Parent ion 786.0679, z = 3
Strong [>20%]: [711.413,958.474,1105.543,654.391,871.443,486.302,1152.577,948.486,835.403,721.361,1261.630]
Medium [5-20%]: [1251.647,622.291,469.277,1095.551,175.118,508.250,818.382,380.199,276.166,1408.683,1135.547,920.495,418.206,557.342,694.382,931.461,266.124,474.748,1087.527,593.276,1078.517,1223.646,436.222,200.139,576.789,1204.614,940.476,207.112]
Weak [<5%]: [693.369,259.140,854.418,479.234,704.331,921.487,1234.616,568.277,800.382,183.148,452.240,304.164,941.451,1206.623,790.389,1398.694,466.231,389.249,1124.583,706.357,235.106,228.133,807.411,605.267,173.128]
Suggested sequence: LEHQNVNLFGVFSC(cam)GPAPLTR, probability 99%
Modified residues: carbamidomethylation on C14
Elemental formula: C105H162N30O30S
Matched intensity: 93%
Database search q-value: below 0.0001
Protein: DUOX (MEDL_49121, A0A8S3TS27)
Protein positions: 1008-1028
Protein's organism: Mytilus edulis
Residues the ladder does not order: L1-Q4
Fragment matches:
- y1, 175.12
- internal NL-CO, 200.14
- internal FS-CO, 207.11
- internal NL, 228.13
- internal FS, 235.11
- y2-NH3, 259.14
- internal HQ, 266.12
- y2, 276.17
- internal FGV, 304.16
- y3, 389.25
- b7(2+), 418.21
- y8(2+), 436.22
- b8-NH3(2+), 466.23
- y4-NH3, 469.28
- b8(2+), 474.75
- internal HQNV, 479.23
- y4, 486.30
- b4, 508.25
- y5, 557.34
- b10-NH3(2+), 568.28
- b10(2+), 576.79
- b5-NH3, 605.27
- b5, 622.29
- y6, 654.39
- a6, 693.37
- y7-NH3, 694.38
- b6-NH3, 704.33
- y7, 711.41
- b6, 721.36
- a7, 807.41
- b7-NH3, 818.38
- b7, 835.40
- y8-NH3, 854.42
- y8, 871.44
- a8, 920.50
- b8-NH3, 931.46
- y9-NH3, 941.45
- b8, 948.49
- y9, 958.47
- y10-H2O, 1087.53
- b9, 1095.55
- y10, 1105.54
- a10, 1124.58
- b10-NH3, 1135.55
- b10, 1152.58
- y11, 1204.61
- a11, 1223.65
- b11-NH3, 1234.62
- b11, 1251.65
- y12, 1261.63

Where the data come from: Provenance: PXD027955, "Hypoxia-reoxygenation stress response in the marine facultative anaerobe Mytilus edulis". Organism: Mytilus edulis. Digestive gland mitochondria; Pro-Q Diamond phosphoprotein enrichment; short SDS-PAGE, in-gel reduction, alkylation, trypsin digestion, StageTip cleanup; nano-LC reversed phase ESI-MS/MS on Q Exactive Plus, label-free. Proteins were subjected to digestion with trypsin.